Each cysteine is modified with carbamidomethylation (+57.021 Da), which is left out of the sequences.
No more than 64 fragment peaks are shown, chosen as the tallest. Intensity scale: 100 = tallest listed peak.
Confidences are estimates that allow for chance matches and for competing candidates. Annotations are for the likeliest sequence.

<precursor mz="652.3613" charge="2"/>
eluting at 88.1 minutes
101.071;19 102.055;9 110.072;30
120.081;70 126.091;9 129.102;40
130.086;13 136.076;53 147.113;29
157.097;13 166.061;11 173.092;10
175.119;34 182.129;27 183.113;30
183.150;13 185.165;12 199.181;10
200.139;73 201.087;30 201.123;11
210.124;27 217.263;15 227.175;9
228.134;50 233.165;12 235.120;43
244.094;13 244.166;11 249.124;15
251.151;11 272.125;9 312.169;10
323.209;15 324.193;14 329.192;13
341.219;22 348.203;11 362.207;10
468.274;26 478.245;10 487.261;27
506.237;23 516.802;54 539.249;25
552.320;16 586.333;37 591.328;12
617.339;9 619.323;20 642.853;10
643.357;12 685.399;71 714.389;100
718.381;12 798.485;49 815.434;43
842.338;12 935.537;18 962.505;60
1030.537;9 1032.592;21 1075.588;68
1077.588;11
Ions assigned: y1 +R 175.119, y3 +PG 329.192, y5 +GT 487.261, y6 +V 586.333, y7 +V 685.399, y8 +I 798.485, y9 +H 935.537, y9^2 468.274, y10 +P 1032.592, y10^2 516.802, y11^2 +A 552.320, b2 +AE 201.087, b3 +A 272.125, b5 +PH 506.237, b6 +I 619.323, b7 +V 718.381, y3-NH3 312.169, a2 173.092, a5 478.245, a6 591.328, p-H2O^2 643.357, int PHI 348.203, E immonium 102.055, H immonium 110.072
Candidates, best first: {"AEAPHIVVGTPGR": "very high"}
PTMs: none | Calculated mass: 1302.7044 Da | Precursor error: +2.8 ppm | Intensity explained: 35% | Cleavages seen: 9 of 12 | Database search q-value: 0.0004 | Taxon: Homo sapiens | Observed mass: 1302.708 Da | Order taken from the database: A1-E2, G9-T10, P11-G12

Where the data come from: Organism: Homo sapiens. Sample details: material: brain tissue; clinical group: idiopathic Parkinson's disease. The proteins were cleaved with trypsin. Spectra were acquired by HCD fragmentation; the instrument was Q Exactive HF.